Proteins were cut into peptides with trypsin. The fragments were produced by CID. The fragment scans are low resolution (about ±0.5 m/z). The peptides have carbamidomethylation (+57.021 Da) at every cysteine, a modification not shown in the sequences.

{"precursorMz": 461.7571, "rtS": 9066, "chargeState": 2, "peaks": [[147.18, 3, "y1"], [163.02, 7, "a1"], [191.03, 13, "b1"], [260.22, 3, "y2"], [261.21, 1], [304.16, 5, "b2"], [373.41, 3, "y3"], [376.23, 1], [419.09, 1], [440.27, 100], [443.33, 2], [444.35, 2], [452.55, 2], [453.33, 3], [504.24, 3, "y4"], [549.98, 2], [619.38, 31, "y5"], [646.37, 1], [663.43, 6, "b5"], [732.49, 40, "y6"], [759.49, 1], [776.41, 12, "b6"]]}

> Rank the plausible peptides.
[Carbamyl]-FLDMIIK
Probability: 0.85